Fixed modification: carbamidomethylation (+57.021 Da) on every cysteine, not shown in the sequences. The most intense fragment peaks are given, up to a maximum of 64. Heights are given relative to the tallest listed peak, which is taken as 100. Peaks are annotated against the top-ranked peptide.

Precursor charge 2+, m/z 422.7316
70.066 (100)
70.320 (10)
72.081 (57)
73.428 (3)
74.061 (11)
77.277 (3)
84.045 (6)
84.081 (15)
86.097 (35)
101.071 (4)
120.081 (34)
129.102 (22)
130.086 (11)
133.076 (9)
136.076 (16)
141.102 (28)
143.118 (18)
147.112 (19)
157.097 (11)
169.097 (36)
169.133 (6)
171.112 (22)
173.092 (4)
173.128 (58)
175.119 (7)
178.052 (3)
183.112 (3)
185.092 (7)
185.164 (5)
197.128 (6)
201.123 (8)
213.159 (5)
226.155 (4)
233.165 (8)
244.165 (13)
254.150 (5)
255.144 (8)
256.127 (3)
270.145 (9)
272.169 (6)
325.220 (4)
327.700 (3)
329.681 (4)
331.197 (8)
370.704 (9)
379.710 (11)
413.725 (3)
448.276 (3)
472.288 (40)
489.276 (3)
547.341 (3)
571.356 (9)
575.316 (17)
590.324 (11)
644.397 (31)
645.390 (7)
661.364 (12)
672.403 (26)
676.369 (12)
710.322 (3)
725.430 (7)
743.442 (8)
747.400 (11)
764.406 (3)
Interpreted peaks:
mz,ion
147.112,y1
244.165,y2
331.197,y3
575.316,y5
676.369,y6
747.400,y7
169.097,b2
270.145,b3
129.102,y1-H2O
130.086,y1-NH3
226.155,y2-H2O
329.681,y6-H2O++
141.102,a2
413.725,precursor-H2O++
70.066,imm. P
74.061,imm. T
84.081,imm. K-NH3
120.081,imm. F
Match: PATPFSPK
Confidence: very strong
Other candidates: none in contention
Formula: C40H61N9O11
Error: -0.5 ppm
Intensity explained: 40%
Backbone bonds with an ion: 6 of 7
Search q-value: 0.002
Protein match: Tetratricopeptide repeat protein (SAMN05444388_102488, A0A1M5JEH5)
Location: 185-192
Species: Flavobacterium johnsoniae
Neutral mass: 843.449 Da
Order not fixed by the main ion series: P4-F5

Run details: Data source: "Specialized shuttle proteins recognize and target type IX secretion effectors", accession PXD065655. Sample: Flavobacterium johnsoniae. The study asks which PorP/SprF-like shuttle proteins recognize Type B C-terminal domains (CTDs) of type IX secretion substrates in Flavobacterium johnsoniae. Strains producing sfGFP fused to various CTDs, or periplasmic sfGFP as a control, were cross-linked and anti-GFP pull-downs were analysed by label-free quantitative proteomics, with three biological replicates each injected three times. Protease: trypsin. The spectra were recorded on Q Exactive Plus. Processing: isotope clusters collapsed and converted to charge 1; other peaks left as measured.